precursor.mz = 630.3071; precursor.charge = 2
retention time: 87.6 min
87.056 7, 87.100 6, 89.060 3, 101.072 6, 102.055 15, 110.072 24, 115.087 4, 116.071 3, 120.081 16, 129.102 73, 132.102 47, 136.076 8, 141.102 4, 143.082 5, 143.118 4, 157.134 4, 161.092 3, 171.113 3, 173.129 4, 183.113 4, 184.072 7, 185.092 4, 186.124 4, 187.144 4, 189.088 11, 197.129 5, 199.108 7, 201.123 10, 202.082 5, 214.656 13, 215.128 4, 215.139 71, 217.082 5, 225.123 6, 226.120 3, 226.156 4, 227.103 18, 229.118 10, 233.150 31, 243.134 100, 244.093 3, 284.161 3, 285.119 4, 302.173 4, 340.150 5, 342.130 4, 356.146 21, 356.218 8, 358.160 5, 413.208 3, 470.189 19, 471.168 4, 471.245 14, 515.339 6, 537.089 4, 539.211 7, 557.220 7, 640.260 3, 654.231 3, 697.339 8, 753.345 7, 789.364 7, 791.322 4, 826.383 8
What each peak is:
132.102,y(1)
233.150,y(2)
789.364,y(7)
243.134,b(2)
356.218,b(3)
471.245,b(4)
697.339,b(6)
826.383,b(7)
302.173,y(3)-H2O
225.123,b(2)-H2O
215.139,a(2)
161.092,int(ST-CO)
184.072,int(NS-H2O)
189.088,int(ST)
199.108,int(PE-CO)
201.123,int(LD-CO)
202.082,int(NS)
227.103,int(PE)
229.118,int(LD)
244.093,int(EN)
340.150,int(ELD-H2O)
342.130,int(DPE)
356.146,int(PEE)
358.160,int(ELD)
470.189,int(PEEN)
557.220,int(PEENS)
87.056,imm. N
102.055,imm. E
Top candidate: LELDPEENSTL (confidence 99%)
Precursor mass error: +5.4 ppm
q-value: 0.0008
Source protein: Exocyst complex component 4 (EXOC4, Q96A65)
Location: 267-277
Species: Homo sapiens
Precursor neutral mass: 1258.600 Da
Stretches of unproven order: L1-E2, P5-E6, N8-S9

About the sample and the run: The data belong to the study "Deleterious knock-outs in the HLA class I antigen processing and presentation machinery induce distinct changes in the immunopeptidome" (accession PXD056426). The biological source of the sample is Homo sapiens. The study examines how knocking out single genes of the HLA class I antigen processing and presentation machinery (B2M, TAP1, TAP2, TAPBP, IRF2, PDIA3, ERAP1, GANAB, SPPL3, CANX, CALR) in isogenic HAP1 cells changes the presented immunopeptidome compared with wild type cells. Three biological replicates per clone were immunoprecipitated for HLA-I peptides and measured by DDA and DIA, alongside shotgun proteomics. Recorded for this sample: strain: HAP1; material: cultured cells; extract: HLA class I immunopeptides (W6/32 immunoprecipitation). Digestion: none; peptides measured without protease treatment. Setup: Q Exactive HF, HCD.